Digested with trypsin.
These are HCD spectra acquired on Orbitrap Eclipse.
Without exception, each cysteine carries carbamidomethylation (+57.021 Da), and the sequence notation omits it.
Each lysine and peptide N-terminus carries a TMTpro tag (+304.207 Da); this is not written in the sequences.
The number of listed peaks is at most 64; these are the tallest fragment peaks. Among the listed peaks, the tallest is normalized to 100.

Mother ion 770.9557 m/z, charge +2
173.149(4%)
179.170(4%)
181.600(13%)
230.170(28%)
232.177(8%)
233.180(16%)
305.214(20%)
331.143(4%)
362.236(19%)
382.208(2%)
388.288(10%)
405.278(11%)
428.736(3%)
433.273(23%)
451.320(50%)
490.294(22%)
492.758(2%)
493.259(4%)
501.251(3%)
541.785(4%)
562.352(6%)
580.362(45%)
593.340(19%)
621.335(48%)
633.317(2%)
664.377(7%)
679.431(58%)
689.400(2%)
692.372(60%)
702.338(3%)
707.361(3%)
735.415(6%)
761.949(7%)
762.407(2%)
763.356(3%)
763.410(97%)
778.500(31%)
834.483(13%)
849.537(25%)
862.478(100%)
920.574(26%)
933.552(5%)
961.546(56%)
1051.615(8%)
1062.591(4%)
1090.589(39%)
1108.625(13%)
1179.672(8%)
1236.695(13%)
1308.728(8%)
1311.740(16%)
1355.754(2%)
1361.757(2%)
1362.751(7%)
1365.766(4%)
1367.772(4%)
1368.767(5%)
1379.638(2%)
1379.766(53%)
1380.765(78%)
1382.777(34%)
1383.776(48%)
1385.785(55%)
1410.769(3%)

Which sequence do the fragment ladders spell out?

In neutral form, the 2+ precursor at m/z 770.9557 has a mass of 1539.897 Da.

y ladder from the C-terminus, baseline water + proton = 19.018:
y1 451.320: +432.302 = K(+304.21)
y2 580.362: +129.042 = E
y3 679.431: +99.069 = V
y4 778.500: +99.069 = V
y5 849.537: +71.037 = A
y6 920.574: +71.037 = A
y7 1051.615: +131.041 = M
y 1179.672: +128.057 = a gap that could be Q, or A + G
Delta (MH+ - last y): 361.23 = G with the terminal +304.21

The b series is read from the N-terminus and starts from a proton (1.007):
b1 362.236: +361.229 = G with the terminal +304.21
b2 433.273: +71.037 = A
b3 490.294: +57.021 = G
b4 621.335: +131.041 = M
b5 692.372: +71.037 = A
b6 763.410: +71.038 = A
b7 862.478: +99.068 = V
b8 961.546: +99.068 = V
b9 1090.589: +129.043 = E
Mass difference, last b ion to MH+ minus H2O: 432.30 = K(+304.21)

GAGMAAVVEK is the matched peptide, and its calculated mass is 1539.894 Da.

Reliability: confident
Peak labels: 451.320 y1; 580.362 y2; 679.431 y3; 778.500 y4; 849.537 y5; 920.574 y6; 1051.615 y7; 1179.672 y9; 362.236 b1; 433.273 b2; 490.294 b3; 621.335 b4; 692.372 b5; 763.410 b6; 862.478 b7; 961.546 b8; 1090.589 b9; 562.352 y2-H2O; 405.278 a2; 593.340 a4; 664.377 a5; 735.415 a6; 834.483 a7; 933.552 a8; 1062.591 a9; 761.949 p-H2O++; 331.143 internal-AGMA; 305.214 whole tag